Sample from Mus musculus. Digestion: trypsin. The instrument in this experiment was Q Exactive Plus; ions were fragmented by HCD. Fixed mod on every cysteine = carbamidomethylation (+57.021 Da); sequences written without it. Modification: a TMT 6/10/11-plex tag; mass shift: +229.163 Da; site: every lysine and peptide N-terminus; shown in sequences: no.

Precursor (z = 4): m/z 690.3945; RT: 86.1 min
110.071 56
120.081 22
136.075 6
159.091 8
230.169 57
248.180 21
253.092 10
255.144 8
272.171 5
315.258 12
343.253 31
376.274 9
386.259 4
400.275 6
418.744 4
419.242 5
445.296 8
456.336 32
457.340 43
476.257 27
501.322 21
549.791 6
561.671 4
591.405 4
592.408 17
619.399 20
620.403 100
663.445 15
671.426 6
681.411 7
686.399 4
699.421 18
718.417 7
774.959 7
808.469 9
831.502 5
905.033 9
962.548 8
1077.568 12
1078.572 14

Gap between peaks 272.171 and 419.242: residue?
Gap of 147.071 observed, consistent with residue mass 147.068 for phenylalanine (F).

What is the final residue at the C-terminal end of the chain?
Arginine, R.

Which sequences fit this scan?
IGTPTHDFLLKPGDLLYFPR, 99%

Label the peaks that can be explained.
272.171 [y2], 419.242 [y3], 808.469 [y6], 1077.568 [y9], 343.253 [b1], 400.275 [b2], 501.322 [b3], 699.421 [b5], 418.744 [b6 2+], 476.257 [b7 2+], 549.791 [b8 2+], 255.144 [y2-NH3], 681.411 [b5-H2O], 315.258 [a1], 671.426 [a5], 110.071 [imm(H)], 120.081 [imm(F)], 136.075 [imm(Y)], 230.169 [intact tag], 1078.572 [y9 isotope]

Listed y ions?
y2, y3, y6 and y9.